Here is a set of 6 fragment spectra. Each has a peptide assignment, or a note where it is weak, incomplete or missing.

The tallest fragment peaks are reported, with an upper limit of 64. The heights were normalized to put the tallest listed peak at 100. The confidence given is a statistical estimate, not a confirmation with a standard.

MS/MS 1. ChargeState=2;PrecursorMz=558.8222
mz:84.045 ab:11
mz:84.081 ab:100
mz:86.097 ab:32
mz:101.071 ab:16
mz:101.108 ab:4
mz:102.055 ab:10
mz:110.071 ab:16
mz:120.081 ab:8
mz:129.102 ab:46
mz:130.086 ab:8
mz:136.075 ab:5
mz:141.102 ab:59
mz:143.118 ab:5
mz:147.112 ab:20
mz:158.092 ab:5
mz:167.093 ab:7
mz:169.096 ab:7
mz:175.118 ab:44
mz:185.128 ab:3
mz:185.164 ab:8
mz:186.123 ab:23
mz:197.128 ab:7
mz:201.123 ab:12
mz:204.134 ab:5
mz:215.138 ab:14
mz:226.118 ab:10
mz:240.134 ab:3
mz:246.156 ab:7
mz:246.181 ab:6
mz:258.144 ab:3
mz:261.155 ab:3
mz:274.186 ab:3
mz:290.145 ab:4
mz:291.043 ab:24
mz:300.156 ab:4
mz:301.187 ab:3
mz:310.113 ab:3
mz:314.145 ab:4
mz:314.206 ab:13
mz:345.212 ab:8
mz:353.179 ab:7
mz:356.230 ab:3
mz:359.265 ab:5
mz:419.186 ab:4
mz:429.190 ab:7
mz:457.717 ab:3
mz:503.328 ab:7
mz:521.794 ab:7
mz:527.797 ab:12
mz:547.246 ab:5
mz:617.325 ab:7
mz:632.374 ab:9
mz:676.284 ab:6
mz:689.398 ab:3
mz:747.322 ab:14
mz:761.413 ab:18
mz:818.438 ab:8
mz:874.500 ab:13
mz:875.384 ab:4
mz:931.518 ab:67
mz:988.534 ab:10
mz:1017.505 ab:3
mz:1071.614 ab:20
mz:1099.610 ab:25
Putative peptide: K[Carbamidomethyl]GIEESLKR
Certainty: weak, 50%
Lower-ranked matches: [Carbamidomethyl]-KGIEESLKR - very weak, 20%; anything else - very weak, 30%
These differ only in where the modification sits.
What each peak is (top candidate):
175.118 y1
503.328 y4
632.374 y5
761.413 y6
874.500 y7
931.518 y8
356.230 b3
158.092 y1-NH3
226.118 b2-NH3
300.156 int(GIE)
84.045 immonium E-H2O
84.081 immonium K-NH3
86.097 immonium L/I
101.108 immonium K
102.055 immonium E

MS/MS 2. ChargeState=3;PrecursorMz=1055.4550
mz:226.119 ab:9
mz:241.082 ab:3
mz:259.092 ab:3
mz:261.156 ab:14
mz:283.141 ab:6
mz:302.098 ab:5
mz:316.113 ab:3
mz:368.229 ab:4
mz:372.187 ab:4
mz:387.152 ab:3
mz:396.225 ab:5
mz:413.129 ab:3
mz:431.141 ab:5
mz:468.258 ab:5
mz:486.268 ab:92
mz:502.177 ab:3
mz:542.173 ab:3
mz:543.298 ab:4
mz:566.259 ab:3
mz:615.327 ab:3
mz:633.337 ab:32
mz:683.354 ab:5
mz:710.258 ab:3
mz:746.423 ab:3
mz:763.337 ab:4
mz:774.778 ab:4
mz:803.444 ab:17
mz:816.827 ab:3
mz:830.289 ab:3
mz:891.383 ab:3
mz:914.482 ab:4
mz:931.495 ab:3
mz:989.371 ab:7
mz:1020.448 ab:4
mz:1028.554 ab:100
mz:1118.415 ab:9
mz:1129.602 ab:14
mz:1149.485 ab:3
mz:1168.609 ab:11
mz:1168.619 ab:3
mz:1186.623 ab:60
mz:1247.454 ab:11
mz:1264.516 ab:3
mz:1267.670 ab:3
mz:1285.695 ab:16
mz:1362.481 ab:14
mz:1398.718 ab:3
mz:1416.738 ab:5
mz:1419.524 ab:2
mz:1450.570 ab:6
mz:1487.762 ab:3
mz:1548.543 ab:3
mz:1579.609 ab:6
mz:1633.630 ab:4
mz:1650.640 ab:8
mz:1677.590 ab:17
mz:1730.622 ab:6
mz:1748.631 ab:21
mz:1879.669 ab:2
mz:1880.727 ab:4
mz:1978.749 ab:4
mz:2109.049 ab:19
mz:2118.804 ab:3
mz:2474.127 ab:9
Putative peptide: GELEHS[Phospho]QQEEDGEEAMVGTPQGLFPQGGK
Certainty: very strong, 98%
What each peak is:
261.156 y3
486.268 y5
633.337 y6
746.423 y7
803.444 y8
931.495 y9
1028.554 y10
1129.602 y11
1186.623 y12
1285.695 y13
1416.738 y14
1487.762 y15
566.259 b5
989.371 b8
1118.415 b9
1247.454 b10
1362.481 b11
1419.524 b12
710.258 b12^2
1548.543 b13
774.778 b13^2
1677.590 b14
1748.631 b15
1879.669 b16
1978.749 b17
372.187 y4-NH3
914.482 y9-NH3
1168.609 y12-H2O
1267.670 y13-H2O
1398.718 y14-H2O
763.337 b7-H3PO4
1020.448 b9-H3PO4
1149.485 b10-H3PO4
1264.516 b11-H3PO4
1450.570 b13-H3PO4
1579.609 b14-H3PO4
830.289 b14-H2O^2
1650.640 b15-H3PO4
1730.622 b15-H2O
2118.804 b19-H2O
226.119 int(PQ)
241.082 int(EE-H2O)
259.092 int(EE)
283.141 int(PQG)
302.098 int(EDG)
316.113 int(GEE)
387.152 int(QEE)
396.225 int(PQGL)
431.141 int(EEDG)
502.177 int(QEED)

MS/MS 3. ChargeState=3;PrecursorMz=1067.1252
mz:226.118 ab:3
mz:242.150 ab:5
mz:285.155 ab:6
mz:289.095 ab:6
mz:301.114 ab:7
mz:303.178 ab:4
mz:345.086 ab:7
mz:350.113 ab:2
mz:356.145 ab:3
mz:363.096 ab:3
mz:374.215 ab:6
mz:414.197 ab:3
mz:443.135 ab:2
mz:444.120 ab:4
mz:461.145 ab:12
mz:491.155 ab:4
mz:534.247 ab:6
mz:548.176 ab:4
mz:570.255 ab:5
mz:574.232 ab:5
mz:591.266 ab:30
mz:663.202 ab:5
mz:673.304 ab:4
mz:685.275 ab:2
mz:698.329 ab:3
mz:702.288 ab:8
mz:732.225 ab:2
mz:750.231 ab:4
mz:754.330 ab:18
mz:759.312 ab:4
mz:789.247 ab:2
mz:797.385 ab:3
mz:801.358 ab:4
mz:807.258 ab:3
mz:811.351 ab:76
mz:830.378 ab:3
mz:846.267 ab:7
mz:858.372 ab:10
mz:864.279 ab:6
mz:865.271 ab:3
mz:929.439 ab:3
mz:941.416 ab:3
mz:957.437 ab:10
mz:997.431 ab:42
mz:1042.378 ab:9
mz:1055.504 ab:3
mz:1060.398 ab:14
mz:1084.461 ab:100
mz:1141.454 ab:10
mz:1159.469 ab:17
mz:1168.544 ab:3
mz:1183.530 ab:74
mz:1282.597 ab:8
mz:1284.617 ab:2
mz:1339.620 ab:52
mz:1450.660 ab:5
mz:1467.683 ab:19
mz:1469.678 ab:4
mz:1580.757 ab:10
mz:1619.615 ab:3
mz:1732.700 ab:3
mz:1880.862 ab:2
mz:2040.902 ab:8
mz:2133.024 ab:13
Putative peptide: DSC[Carbamidomethyl]QGDSGGPVVC[Carbamidomethyl]N[Deamidated]GQLQGVVSWGYGC[Carbamidomethyl]AQR
Certainty: strong, 90%
Lower-ranked matches: DSC[Carbamidomethyl]QGDSGGPVVC[Carbamidomethyl]NGQ[Deamidated]LQGVVSWGYGC[Carbamidomethyl]AQR - very weak, 10%
These differ only in where the modification sits.
What each peak is (top candidate):
303.178 y2
374.215 y3
534.247 y4
591.266 y5
754.330 y6
811.351 y7
997.431 y8
1084.461 y9
1183.530 y10
1282.597 y11
1339.620 y12
1467.683 y13
1580.757 y14
1880.862 y17
2040.902 y18
1168.544 y21^2
363.096 b3
491.155 b4
548.176 b5
663.202 b6
750.231 b7
807.258 b8
864.279 b9
1060.398 b11
1159.469 b12
1619.615 b16
1732.700 b17
1450.660 y13-NH3
345.086 b3-H2O
732.225 b7-H2O
789.247 b8-H2O
846.267 b9-H2O
1141.454 b12-H2O
242.150 int(QL)
285.155 int(QGV)
289.095 int(C[Carbamidomethyl]Q)
301.114 int(QGD)
414.197 int(N[Deamidated]GQL)
461.145 int(C[Carbamidomethyl]QGD)

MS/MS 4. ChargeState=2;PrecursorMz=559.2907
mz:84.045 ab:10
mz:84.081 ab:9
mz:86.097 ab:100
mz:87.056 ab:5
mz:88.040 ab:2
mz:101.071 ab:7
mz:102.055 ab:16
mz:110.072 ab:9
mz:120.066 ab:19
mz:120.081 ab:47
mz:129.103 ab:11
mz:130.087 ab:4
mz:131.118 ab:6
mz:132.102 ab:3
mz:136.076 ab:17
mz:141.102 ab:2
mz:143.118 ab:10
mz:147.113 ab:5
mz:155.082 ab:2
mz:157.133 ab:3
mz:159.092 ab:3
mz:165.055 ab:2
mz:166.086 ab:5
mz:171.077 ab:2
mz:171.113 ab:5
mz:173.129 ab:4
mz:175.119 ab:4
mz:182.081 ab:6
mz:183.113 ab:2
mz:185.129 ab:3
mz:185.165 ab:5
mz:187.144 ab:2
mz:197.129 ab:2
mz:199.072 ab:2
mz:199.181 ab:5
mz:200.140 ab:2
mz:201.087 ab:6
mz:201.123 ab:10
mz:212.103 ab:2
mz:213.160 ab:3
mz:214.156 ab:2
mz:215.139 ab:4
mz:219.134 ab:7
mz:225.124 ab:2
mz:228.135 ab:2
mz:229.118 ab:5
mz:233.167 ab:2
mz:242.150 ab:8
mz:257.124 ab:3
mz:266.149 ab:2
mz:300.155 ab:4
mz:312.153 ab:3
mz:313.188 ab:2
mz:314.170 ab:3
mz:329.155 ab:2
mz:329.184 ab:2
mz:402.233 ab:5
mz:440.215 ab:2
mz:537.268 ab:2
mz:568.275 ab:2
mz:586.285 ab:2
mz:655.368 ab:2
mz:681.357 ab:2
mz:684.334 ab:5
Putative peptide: ESLQQLAEVT
Certainty: moderate, 70%
Lower-ranked matches: anything else - very weak, 30%
What each peak is:
120.066 y1
219.134 y2
586.285 b5
201.123 y2-H2O
199.072 b2-H2O
312.153 b3-H2O
440.215 b4-H2O
568.275 b5-H2O
681.357 b6-H2O
102.055 a1
300.155 int(AEV)
313.188 int(QLA)
314.170 int(LAE)
329.184 int(SLQ)
84.045 immonium E-H2O
86.097 immonium L/I
101.071 immonium Q

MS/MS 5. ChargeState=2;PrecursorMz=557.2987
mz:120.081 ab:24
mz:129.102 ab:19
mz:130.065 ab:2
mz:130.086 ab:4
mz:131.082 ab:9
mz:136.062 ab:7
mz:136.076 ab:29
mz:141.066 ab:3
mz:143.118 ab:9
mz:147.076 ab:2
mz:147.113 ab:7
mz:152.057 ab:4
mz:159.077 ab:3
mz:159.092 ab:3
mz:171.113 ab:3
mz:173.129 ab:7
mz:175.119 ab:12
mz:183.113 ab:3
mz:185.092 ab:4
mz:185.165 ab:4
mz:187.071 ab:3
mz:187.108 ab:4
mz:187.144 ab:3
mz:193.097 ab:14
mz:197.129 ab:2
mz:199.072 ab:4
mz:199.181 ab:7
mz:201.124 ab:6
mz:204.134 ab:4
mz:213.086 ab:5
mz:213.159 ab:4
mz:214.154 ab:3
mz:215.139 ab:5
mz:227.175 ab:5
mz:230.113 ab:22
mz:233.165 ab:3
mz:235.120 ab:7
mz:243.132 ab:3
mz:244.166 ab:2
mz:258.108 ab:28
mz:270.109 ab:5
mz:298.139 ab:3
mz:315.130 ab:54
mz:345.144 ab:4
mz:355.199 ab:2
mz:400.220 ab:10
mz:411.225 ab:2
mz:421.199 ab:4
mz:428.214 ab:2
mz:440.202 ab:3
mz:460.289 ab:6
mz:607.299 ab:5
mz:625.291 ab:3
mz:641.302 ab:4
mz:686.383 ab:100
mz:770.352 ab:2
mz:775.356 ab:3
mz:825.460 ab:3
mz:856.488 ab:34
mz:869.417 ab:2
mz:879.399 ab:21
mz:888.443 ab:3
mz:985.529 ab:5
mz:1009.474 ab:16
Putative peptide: [Carbamidomethyl]-AEGQPVGSALK
Certainty: weak, 40%
Lower-ranked matches: anything else - weak, 60%
What each peak is:
147.113 y1
856.488 y9
985.529 y10
258.108 b2
315.130 b3
129.102 y1-H2O
130.086 y1-NH3
230.113 a2

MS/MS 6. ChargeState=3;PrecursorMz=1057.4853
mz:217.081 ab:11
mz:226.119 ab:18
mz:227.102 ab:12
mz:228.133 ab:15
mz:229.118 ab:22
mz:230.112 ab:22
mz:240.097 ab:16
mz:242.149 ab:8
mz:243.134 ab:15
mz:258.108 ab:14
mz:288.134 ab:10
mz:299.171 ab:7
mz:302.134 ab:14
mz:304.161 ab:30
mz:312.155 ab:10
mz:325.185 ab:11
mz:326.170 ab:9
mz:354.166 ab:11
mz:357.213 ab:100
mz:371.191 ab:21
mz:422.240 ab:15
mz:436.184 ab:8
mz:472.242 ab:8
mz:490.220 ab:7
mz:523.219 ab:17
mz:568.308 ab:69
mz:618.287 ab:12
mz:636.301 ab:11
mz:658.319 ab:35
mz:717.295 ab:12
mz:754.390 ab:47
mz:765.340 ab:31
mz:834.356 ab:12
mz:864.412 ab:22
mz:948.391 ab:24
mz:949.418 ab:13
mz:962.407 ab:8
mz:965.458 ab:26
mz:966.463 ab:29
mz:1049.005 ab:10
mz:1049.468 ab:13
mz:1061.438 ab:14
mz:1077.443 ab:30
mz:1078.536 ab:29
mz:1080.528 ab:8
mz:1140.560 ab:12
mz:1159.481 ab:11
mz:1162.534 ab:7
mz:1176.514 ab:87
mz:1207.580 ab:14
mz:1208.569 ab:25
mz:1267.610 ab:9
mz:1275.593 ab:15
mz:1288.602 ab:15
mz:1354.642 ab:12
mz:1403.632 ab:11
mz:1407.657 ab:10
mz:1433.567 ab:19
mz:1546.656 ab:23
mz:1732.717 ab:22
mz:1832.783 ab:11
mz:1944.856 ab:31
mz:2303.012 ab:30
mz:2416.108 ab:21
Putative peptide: QELSTSYQELSEELEQVVENSEQADER selected as M+1
Certainty: strong, 90%
What each peak is:
304.161 y2
490.220 y4
618.287 y5
834.356 y7
948.391 y8
1077.443 y9
1176.514 y10
1275.593 y11
1403.632 y12
258.108 b2
371.191 b3
1159.481 y10-NH3
240.097 b2-H2O
354.166 b3-NH3
1162.534 b10-NH3
230.112 a2

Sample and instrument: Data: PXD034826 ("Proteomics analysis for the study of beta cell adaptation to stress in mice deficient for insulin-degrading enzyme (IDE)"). Sample species: Mus musculus. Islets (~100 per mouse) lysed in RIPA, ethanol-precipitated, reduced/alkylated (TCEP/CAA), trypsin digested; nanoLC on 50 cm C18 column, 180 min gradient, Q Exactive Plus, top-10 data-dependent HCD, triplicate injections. Enzyme: trypsin. The peak lists were processed by MaxQuant, which moves fragments of known charge to their 1+ m/z.